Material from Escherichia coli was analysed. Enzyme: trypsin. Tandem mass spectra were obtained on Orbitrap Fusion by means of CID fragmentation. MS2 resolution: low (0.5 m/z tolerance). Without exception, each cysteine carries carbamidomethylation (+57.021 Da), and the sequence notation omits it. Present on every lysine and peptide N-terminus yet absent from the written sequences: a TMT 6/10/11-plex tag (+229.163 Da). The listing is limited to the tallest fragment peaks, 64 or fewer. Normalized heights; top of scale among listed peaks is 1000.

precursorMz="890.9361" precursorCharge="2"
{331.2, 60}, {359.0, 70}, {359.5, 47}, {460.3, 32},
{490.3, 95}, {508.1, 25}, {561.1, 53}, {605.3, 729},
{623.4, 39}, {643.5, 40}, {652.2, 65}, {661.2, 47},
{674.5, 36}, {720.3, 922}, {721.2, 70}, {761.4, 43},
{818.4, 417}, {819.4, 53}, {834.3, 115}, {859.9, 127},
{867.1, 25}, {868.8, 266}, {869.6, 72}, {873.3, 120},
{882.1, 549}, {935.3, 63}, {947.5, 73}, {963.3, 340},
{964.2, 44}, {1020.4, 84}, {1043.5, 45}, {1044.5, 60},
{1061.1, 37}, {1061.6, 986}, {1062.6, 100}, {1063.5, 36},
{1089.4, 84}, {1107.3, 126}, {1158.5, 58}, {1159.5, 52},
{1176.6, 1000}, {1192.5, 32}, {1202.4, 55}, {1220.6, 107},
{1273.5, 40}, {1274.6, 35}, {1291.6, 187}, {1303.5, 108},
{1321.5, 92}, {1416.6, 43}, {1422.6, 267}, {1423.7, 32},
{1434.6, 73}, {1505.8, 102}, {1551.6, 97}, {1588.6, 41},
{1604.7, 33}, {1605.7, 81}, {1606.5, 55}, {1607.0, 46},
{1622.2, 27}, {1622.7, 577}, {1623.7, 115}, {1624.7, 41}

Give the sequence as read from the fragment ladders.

Converting the precursor at m/z 890.9361 (2+) to neutral mass gives 1779.858 Da.

y-ion ladder, read starting at the C-terminus, from H2O plus a proton (19.018):
y ion 460.3: +441.3 = an unassigned stretch
y ion 561.1: +100.8 = T
y ion 674.5: +113.4 = L/I
y ion 761.4: +86.9 = S
y ion 818.4: +57.0 = G
y ion 947.5: +129.1 = E
y ion 1061.6: +114.1 = N
y ion 1176.6: +115.0 = D
y ion 1291.6: +115.0 = D
y ion 1422.6: +131.0 = M
The gap from the last y ion to the whole peptide (MH+) is 358.3, which corresponds to E with the terminal +229.16

b series, N-terminal residue first, counted from a proton (1.007):
b1 359.0: +358.0 = E with the terminal +229.16
b2 490.3: +131.3 = M
b3 605.3: +115.0 = D
b4 720.3: +115.0 = D
b5 834.3: +114.0 = N
b6 963.3: +129.0 = E
b7 1020.4: +57.1 = G
b8 1107.3: +86.9 = S
b9 1220.6: +113.3 = L/I
b10 1321.5: +100.9 = T
b11 1434.6: +113.1 = L/I
b12 1505.8: +71.2 = A
End of the b ladder to MH+ - H2O: 257.1 = a gap that fits A + W, or C(+57.02) + P, or E + Q, or R + T (order open)

These steps get as far as EMDDNEGSLTLA<257.1>, leaving the gaps open. Any L could be I.

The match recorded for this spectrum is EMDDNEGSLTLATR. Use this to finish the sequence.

TR weighs 257.149, for the gap of 257.1.
Whole peptide: calculated 1779.851 Da, measured 1779.858.

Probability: 0.99
Fragment assignments:
y11	1176.6
y10	1061.6
b4	720.3
b3	605.3
p-H2O 2+	882.1
y8	818.4
b6	963.3
y13	1422.6
y12	1291.6
b8	1107.3
b5	834.3
b10-H2O	1303.5
b9	1220.6
b12	1505.8
y10 isotope	1062.6
b2	490.3
b10	1321.5
b8-H2O	1089.4
b7	1020.4
b11	1434.6
y9	947.5
b1	359.0
b4 isotope	721.2
a6	935.3
a1	331.2
y10-NH3	1044.5
y11-H2O	1158.5
b9-H2O	1202.4
y5	561.1
y8 isotope	819.4
y10-H2O	1043.5
b6 isotope	964.2
b11-H2O	1416.6
y7	761.4
b13-H2O	1588.6
y12-H2O	1273.5
y6	674.5
a9	1192.5
y4	460.3
y13 isotope	1423.7